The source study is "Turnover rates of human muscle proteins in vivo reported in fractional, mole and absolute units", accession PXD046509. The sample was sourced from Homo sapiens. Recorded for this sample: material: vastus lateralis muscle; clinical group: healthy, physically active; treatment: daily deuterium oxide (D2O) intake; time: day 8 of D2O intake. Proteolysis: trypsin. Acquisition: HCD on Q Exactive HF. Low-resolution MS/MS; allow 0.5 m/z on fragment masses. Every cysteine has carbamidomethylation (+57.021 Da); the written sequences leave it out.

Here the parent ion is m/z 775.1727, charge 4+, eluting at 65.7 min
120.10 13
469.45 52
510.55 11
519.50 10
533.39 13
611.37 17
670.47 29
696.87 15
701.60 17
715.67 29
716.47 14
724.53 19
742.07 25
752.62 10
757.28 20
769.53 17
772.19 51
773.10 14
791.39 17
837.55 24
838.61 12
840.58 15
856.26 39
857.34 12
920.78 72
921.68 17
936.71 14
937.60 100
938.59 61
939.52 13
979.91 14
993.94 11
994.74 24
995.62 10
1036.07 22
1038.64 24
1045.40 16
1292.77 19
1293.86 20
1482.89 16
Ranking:
#1 KLLSHSLLVTLASHLPSDFTPAVHASLDK: 90%
Mods: none; Theoretical neutral mass: 3096.6972 Da; Bond coverage: 7 of 28; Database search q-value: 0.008; Species: Bos taurus; Specificity: one end was not made by the enzyme; Residues the ladder does not order: K1-P16, S17-F19, A25-K29
Identified fragments: F immonium at 120.10; y9++ at 469.45; y5 at 533.39; y6 at 670.47; b14-H2O++ at 742.07; y7-NH3 at 752.62; y7 at 769.53; y8 at 840.58; b16++ at 856.26; y9 at 937.60; y9 M+1 at 938.59; y19-H2O++ at 994.74; y10 at 1038.64; b14-H2O at 1482.89